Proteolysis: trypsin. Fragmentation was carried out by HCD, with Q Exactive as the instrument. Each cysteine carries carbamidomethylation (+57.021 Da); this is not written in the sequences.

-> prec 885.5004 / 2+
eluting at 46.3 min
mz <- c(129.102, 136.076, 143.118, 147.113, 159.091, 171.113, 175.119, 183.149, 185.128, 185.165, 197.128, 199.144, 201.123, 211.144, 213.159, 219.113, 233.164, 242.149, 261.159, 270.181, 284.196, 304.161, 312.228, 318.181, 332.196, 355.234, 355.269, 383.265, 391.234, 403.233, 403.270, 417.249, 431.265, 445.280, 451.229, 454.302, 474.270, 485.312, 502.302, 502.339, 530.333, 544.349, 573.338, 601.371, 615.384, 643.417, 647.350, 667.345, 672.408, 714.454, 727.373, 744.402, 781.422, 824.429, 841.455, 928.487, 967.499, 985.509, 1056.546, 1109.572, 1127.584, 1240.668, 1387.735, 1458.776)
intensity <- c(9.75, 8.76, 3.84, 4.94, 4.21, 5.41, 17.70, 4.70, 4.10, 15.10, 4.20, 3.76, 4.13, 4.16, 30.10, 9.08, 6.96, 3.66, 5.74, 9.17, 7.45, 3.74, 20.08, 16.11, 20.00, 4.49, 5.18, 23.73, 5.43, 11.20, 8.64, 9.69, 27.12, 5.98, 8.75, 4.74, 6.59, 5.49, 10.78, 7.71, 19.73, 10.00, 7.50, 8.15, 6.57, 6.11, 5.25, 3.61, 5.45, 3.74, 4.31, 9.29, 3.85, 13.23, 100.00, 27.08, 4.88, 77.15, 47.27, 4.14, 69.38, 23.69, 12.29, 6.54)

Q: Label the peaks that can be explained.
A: internal-VA-CO = 143.12, internal-VA = 171.11, y1 = 175.12, internal-IA = 185.13, a2 = 185.17, internal-PV = 197.13, internal-VV = 199.14, b2 = 213.16, internal-AF = 219.11, internal-FI-CO = 233.16, internal-FI = 261.16, internal-VVA = 270.18, y2 = 304.16, b3 = 312.23, internal-VAF = 318.18, internal-AFI = 332.20, a4 = 355.27, b4 = 383.27, internal-PPPV = 391.23, internal-AFIA = 403.23, internal-VVAF = 417.25, internal-VAFI = 431.27, y3 = 451.23, a5 = 502.34, b5 = 530.33, b6 = 643.42, y5 = 647.35, internal-PPPVFE = 667.35, b7 = 714.45, y6-NH3 = 727.37, y6 = 744.40, y7-NH3 = 824.43, y7 = 841.46, y8 = 928.49, y9-H2O = 967.50, y9 = 985.51, y10 = 1056.55, y11-H2O = 1109.57, y11 = 1127.58, y12 = 1240.67, y13 = 1387.74, y14 = 1458.78

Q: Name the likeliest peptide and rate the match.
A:
1. IVVAFIAAGSPPPVFER: firm

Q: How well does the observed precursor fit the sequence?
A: We calculate m/z 885.5011, so the error is -0.8 ppm.

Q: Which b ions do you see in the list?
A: b2, b3, b4, b5, b6 and b7.

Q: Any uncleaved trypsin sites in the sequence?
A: No missed cleavages.

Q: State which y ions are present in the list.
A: y1, y2, y3, y5, y6, y7, y8, y9, y10, y11, y12, y13 and y14.